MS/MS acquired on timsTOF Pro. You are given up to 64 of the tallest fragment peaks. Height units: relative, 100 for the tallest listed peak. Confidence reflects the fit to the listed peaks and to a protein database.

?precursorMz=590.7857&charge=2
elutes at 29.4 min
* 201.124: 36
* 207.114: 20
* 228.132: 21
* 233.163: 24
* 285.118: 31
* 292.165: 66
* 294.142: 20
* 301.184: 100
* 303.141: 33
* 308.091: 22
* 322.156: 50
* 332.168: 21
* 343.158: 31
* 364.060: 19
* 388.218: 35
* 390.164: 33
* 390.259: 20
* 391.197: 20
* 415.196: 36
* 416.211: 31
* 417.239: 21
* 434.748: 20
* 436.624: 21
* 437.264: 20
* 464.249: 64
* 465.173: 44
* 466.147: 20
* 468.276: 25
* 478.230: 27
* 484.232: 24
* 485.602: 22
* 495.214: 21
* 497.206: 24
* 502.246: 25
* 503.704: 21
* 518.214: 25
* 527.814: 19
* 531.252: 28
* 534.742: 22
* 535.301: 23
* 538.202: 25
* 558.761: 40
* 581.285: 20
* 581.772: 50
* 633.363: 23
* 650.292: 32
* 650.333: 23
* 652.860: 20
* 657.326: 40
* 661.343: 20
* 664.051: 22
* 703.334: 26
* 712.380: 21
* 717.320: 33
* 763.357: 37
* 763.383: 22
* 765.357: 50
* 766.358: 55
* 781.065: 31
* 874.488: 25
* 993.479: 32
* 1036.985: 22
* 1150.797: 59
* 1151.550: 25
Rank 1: STNLDWYKGP [0.90]
Modified residues: none
Calculated monoisotopic mass: 1179.5560 Da
Precursor error: +0.7 ppm
Share of listed intensity explained: 22%
Bond coverage: 4 of 9
Measured neutral mass: 1179.557 Da
Cleavage: one end was not made by the enzyme
Order not fixed by the main ion series: S1-L4, K8-P10
Matched peaks: 301.18 [y3], 464.25 [y4], 765.36 [y6], 581.77 [precursor-18^2], 388.22 [a4], 717.32 [b6], 285.12 [b3-18], 416.21 [b4], 650.33 [y5]